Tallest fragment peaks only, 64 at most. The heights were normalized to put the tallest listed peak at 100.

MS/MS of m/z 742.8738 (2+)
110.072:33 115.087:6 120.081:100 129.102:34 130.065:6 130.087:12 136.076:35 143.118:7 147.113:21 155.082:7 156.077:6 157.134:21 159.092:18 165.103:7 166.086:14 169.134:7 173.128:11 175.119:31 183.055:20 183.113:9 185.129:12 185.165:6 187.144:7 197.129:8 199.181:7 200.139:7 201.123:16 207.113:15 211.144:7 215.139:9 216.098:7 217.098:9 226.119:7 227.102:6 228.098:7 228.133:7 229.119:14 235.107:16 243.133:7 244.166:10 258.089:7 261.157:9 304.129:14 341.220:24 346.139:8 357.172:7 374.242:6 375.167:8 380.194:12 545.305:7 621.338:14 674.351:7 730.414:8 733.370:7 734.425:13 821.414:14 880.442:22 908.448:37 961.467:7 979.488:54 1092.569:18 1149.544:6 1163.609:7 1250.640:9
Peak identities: {"y1 +R": 175.119, "y4 +ELQ": 545.305, "y5 +E": 674.351, "y6 +F": 821.414, "y7 +S": 908.448, "y8 +A": 979.488, "y9 +L": 1092.569, "y10 +A": 1163.609, "y11 +S": 1250.640, "b2 +FS": 235.107, "y8-H2O": 961.467, "b2-H2O": 217.098, "b3-H2O": 304.129, "b4-H2O": 375.167, "a2": 207.113, "imm F": 120.081}
Match: FSSALASFEELQR - high
Monoisotopic mass: 1483.7307 Da
Error: +1.6 ppm
Matched intensity: 39%
Bonds covered: 9 of 12
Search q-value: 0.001
Protein match: Eukaryotic translation initiation factor 3 subunit C (LOC118274724, A0A2H1V5U3)
Location: 70-82
Species: Spodoptera frugiperda
Precursor neutral mass: 1483.733 Da
Peptide ends: one end was not made by the enzyme
Order not fixed by the main ion series: F1-S2, E10-Q12

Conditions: The study covers Spodoptera frugiperda and Trichoplusia ni. Experimental condition: strain: Sf21; material: cells; extract: tryptic peptides, high pH reversed-phase prefractionated; method: MaxQuant Andromeda peak list, HCD FTMS. Proteins were subjected to digestion with trypsin. Note that fragments of known charge are reported as if singly charged.